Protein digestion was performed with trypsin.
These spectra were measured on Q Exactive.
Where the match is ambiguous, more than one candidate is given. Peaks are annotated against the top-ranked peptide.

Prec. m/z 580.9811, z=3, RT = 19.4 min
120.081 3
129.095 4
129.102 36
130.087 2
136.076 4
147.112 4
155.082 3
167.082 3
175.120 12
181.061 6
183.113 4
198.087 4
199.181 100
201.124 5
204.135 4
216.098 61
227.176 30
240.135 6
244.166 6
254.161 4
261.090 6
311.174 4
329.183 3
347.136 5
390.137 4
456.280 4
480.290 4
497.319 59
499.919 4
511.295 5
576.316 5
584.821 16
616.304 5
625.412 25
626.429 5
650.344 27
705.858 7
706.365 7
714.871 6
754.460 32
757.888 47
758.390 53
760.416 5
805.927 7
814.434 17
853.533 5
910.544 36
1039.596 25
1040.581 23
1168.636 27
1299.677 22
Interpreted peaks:
147.11,y1 +K
244.17,y2 +P
497.32,y4 +PR
625.41,y5 +K
754.46,y6 +E
853.53,y7 +V
910.54,y8 +G
1039.60,y9 +E
1168.64,y10 +E
584.82,y10++
1299.68,y11 +M
650.34,y11++
757.89,y13++ +SQ
814.43,y14++ +L
227.18,b2 +IL
129.10,y1-H2O
130.09,y1-NH3
480.29,y4-NH3
511.30,y9-H2O++
576.32,y10-NH3++
705.86,y12-NH3++
805.93,y14-NH3++
199.18,a2
183.11,int. LS-H2O
198.09,int. SQ-H2O
201.12,int. LS
216.10,int. SQ
254.16,int. PR
261.09,int. ME
311.17,int. LSQ-H2O
329.18,int. LSQ
390.14,int. MEE
706.37,y12-NH3++ M+1
758.39,y13++ M+1
ID: ILSQMEEGVEKPRPK 0.99
Chemical formula: C75H129N21O24S | Mass error: -1.5 ppm | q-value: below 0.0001